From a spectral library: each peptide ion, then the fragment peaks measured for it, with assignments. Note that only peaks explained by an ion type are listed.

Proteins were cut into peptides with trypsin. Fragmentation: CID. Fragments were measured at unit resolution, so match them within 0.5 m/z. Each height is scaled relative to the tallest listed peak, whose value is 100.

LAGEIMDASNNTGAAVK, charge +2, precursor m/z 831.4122
300.2 : 8 "y3-NH3"
317.3 : 14 "y3"
445.3 : 18 "y5"
484.4 : 19 "b5"
546.4 : 8 "y6"
615.4 : 21 "b6"
660.5 : 16 "y7"
730.4 : 42 "b7"
731.3 : 18 "b7 M+1"
756.5 : 15 "y8-H2O"
774.5 : 33 "y8"
775.5 : 14 "y8 M+1"
801.4 : 28 "b8"
802.6 : 13 "b8 M+1"
822.7 : 19 "precursor-H2O^2+"
861.5 : 72 "y9"
862.5 : 25 "y9 M+1"
914.5 : 12 "y10-H2O"
932.6 : 45 "y10"
933.6 : 19 "y10 M+1"
1047.5 : 100 "y11"
1048.6 : 49 "y11 M+1"
1099.5 : 9 "b11-NH3"
1178.6 : 90 "y12"
1179.6 : 49 "y12 M+1"
1200.6 : 9 "b12-NH3"
1291.8 : 31 "y13"
1292.7 : 17 "y13 M+1"
1416.8 : 12 "b15"
1417.7 : 12 "b15 M+1"
1515.7 : 24 "b16"
How sure: 99%

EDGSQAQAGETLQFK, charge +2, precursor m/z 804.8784
389.2 : 19 "b4"
422.4 : 22 "y3"
535.4 : 35 "y4"
570.3 : 50 "b6-H2O"
571.4 : 15 "b6-H2O M+1"
769.4 : 36 "b8-H2O"
795.9 : 35 "precursor-H2O^2+"
822.5 : 100 "y7"
823.6 : 52 "y7 M+1"
893.5 : 80 "y8"
1004.5 : 17 "y9-NH3"
1021.6 : 66 "y9"
1056.6 : 16 "b11-H2O"
1092.6 : 35 "y10"
How sure: 99%

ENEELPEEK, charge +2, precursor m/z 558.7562
226.1 : 3 "b2-H2O"
259.2 : 3 "y2-NH3"
276.3 : 3 "y2"
355.2 : 8 "b3-H2O"
484.2 : 43 "b4-H2O"
502.3 : 100 "y4 or b4"
550.0 : 20 "precursor-H2O^2+"
597.3 : 24 "b5-H2O"
615.4 : 34 "y5 or b5"
744.5 : 7 "y6"
745.6 : 3 "y6 M+1"
873.6 : 4 "y7"
How sure: 99%

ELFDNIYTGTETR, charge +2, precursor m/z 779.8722
276.2 : 4 "y2"
405.2 : 5 "y3"
506.4 : 8 "y4"
563.3 : 27 "y5"
601.3 : 6 "b5-H2O"
602.3 : 10 "b5-NH3"
658.9 : 13 "y11^2+"
664.4 : 34 "y6"
665.5 : 7 "y6 M+1"
704.5 : 4 "a6"
714.5 : 41 "b6-H2O"
732.4 : 19 "b6"
809.5 : 6 "y7-H2O"
827.4 : 100 "y7"
828.4 : 25 "y7 M+1"
877.5 : 5 "b7-H2O"
878.5 : 8 "b7-NH3"
940.6 : 13 "y8"
941.7 : 6 "y8 M+1"
979.5 : 5 "b8-NH3"
1054.6 : 11 "y9"
1055.7 : 5 "y9 M+1"
1169.6 : 9 "y10"
1170.6 : 7 "y10 M+1"
1316.8 : 7 "y11"
How sure: 99%

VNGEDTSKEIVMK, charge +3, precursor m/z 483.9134
197.2 : 9 "b2-NH3"
214.3 : 10 "b2"
374.4 : 8 "y6^2+"
377.2 : 7 "y3"
382.1 : 7 "b4-H2O"
418.1 : 14 "y7^2+"
468.6 : 20 "y8^2+"
473.2 : 5 "y4-NH3"
478.2 : 9 "precursor-H2O^3+"
525.9 : 7 "y9^2+"
587.1 : 5 "b11^2+"
590.5 : 6 "y10^2+"
619.1 : 90 "y11^2+"
676.2 : 100 "y12^2+"
How sure: 99%

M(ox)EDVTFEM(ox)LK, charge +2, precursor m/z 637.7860
259.2 : 7 "b2-H2O"
277.2 : 14 "b2"
374.1 : 7 "b3-H2O"
392.3 : 18 "b3"
393.2 : 4 "b3 M+1"
407.4 : 14 "y3"
463.2 : 22 "a4"
491.4 : 35 "b4"
492.4 : 8 "b4 M+1"
536.3 : 18 "y4"
537.4 : 3 "y4 M+1"
574.3 : 8 "b5-H2O"
629.1 : 73 "precursor-H2O^2+"
683.4 : 26 "y5"
684.5 : 11 "y5 M+1"
721.4 : 4 "b6-H2O"
784.4 : 100 "y6"
785.5 : 30 "y6 M+1"
868.3 : 4 "b7"
883.4 : 22 "y7"
884.5 : 5 "y7 M+1"
998.6 : 38 "y8"
999.6 : 14 "y8 M+1"
1015.3 : 4 "b8"
1110.5 : 3 "b9-H2O"
1128.5 : 6 "b9"
1129.3 : 4 "b9 M+1"
How sure: 99%